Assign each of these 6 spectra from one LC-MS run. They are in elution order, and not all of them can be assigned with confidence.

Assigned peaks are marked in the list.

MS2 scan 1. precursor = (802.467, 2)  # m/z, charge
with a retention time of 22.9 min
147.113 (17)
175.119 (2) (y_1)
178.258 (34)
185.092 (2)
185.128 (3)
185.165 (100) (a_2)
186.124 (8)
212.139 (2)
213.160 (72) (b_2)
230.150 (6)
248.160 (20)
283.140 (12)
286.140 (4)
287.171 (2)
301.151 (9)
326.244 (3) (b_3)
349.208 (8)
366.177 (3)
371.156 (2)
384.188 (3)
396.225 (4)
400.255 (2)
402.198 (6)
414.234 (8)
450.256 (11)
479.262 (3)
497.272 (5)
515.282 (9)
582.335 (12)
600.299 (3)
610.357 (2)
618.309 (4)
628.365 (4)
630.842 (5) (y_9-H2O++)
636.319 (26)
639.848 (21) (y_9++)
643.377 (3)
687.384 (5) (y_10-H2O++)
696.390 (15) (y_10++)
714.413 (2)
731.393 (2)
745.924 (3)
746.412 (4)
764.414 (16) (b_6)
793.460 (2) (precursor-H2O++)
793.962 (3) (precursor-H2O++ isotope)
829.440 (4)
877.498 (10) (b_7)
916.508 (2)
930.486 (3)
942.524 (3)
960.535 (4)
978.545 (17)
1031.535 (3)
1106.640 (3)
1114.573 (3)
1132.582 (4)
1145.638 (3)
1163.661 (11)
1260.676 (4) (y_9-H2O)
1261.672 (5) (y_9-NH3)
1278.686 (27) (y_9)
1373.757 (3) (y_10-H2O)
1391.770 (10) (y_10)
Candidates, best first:
- VLLHWDLLRWPR, probability 65%
- another sequence or form, probability 35%

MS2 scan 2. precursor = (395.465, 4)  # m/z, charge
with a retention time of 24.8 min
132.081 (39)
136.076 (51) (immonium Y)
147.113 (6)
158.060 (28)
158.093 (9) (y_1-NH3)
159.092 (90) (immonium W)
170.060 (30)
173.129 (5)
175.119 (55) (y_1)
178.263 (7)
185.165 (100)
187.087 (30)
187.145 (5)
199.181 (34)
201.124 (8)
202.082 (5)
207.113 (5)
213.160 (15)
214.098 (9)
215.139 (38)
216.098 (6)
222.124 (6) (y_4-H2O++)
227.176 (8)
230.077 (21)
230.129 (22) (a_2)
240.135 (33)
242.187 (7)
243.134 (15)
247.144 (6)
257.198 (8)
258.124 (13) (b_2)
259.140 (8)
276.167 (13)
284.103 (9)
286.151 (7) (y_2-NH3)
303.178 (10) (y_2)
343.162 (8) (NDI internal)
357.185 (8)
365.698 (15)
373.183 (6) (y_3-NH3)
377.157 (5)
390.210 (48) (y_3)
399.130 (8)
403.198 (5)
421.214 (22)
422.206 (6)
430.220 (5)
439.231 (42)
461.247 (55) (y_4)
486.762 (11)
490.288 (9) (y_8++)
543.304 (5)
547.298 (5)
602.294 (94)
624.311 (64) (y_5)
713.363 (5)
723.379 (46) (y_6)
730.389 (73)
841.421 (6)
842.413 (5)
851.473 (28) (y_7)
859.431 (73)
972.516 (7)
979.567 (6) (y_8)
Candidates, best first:
- AWNDIKKVYASQR, probability 99%
Modifications: none | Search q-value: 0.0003
Probably mixed in: VIIEKYYTR [z=3] - 213.16 b_2, 276.17 y_2, 439.23 y_3, 602.29 y_4, 730.39 y_5, 859.43 y_6, 972.52 y_7

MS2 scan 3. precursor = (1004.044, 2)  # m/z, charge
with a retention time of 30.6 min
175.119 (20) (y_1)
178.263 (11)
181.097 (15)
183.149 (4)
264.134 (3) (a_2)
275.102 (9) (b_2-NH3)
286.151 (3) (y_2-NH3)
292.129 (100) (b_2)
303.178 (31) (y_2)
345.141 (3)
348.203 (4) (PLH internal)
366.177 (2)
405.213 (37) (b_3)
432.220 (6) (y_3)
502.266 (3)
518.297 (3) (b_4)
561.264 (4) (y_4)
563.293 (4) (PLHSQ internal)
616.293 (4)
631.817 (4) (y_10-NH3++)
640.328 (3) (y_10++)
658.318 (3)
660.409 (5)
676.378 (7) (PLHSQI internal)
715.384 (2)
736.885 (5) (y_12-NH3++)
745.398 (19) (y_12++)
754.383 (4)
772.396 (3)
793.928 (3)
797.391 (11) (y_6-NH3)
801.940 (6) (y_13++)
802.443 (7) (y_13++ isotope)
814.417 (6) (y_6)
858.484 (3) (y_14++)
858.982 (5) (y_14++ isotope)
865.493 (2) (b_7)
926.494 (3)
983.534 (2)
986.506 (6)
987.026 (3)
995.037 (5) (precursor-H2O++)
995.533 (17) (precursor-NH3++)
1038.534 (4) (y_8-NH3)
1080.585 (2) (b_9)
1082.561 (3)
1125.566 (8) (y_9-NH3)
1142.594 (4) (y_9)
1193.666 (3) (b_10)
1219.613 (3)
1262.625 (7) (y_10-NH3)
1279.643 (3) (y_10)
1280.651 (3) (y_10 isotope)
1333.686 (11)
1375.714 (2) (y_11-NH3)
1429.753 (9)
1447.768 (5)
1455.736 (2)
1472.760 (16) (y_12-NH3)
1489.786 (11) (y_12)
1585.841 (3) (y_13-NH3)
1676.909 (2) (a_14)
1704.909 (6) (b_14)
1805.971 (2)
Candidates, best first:
- YQILPLHSQIPREEQR, probability 99%
Modifications: none | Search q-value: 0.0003

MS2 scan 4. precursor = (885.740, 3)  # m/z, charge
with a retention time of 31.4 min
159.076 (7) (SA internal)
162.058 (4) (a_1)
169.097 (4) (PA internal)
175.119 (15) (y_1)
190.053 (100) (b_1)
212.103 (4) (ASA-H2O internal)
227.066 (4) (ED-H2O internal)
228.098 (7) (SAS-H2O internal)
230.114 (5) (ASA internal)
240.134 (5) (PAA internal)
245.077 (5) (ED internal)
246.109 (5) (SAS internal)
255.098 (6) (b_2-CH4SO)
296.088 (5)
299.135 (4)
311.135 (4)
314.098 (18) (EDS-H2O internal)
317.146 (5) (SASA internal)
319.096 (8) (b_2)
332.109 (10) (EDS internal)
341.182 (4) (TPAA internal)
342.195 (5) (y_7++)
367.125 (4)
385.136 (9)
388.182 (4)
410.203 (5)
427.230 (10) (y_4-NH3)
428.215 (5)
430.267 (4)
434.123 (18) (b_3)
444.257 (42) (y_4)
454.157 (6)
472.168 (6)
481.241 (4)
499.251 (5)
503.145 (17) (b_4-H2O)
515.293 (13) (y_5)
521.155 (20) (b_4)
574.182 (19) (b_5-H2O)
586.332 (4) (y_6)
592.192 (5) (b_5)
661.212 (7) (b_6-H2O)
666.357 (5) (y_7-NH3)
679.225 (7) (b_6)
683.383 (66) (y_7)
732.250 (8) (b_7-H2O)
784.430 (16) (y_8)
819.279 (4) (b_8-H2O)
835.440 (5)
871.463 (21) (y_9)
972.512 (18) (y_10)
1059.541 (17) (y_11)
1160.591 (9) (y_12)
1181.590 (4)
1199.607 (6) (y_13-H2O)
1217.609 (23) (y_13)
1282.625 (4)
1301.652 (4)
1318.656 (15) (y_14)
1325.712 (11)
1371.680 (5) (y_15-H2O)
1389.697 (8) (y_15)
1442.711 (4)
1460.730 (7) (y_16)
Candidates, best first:
- [+42.0106]-M[+15.9949]EDSASASLSSAAATGTSTSTPAAPTAR, probability 99%
Modifications: acetylation on the N-terminus and oxidation on M1 | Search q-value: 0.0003

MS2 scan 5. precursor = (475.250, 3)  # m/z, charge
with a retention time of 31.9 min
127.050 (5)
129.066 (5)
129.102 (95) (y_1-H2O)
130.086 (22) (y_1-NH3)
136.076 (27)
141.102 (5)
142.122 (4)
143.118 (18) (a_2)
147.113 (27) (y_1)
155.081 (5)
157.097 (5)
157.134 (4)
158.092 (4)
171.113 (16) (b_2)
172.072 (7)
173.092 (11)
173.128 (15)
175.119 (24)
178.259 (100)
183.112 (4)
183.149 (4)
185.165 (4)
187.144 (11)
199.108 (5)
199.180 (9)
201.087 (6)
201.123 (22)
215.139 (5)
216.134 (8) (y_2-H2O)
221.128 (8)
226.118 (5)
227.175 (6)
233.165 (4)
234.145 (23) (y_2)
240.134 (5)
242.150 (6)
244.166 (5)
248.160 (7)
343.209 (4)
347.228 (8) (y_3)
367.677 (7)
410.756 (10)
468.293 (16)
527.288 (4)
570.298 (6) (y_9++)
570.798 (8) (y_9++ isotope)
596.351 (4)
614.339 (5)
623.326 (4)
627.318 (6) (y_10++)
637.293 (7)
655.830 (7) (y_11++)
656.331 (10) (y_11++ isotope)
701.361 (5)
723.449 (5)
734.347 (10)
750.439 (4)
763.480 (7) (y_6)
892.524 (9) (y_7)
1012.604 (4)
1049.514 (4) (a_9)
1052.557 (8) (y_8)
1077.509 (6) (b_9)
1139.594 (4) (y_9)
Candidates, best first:
- LGNSC[+57.0215]EFRLLSK, probability 99%
Modifications: carbamidomethylation on C5 | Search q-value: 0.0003

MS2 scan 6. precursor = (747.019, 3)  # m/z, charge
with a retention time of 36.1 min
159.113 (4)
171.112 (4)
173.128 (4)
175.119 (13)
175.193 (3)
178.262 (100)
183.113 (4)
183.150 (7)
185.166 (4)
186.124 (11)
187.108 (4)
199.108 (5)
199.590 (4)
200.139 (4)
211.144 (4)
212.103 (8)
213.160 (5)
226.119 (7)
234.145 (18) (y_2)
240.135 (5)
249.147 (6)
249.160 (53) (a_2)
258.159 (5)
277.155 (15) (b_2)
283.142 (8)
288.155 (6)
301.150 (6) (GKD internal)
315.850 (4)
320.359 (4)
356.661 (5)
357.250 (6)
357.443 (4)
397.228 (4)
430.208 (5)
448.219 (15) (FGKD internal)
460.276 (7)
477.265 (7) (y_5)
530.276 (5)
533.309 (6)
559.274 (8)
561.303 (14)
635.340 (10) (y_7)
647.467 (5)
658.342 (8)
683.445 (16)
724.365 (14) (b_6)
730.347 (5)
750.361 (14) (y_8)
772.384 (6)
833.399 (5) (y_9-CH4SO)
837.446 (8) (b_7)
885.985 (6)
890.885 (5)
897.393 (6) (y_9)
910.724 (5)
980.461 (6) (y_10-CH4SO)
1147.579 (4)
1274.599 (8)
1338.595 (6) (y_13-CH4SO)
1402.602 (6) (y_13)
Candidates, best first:
- IYFGKDIPNM[+15.9949]FM[+15.9949]DSAGSVSK, probability 90%
Modifications: oxidation on M10 and oxidation on M12 | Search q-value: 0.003

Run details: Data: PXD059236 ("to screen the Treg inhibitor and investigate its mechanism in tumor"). This one is from Homo sapiens. Experimental condition: strain: HEK293T expressing RUNX1-Clu-Myc; genotype: overexpression of RUNX1-Clu-Myc; treatment: MG132 then Lanatoside C; dose: MG132 5 µM; time: MG132 1 h, then Lanatoside C 6 h. Proteins were subjected to digestion with trypsin. Fragment spectra were generated by HCD and measured on Orbitrap Fusion Lumos.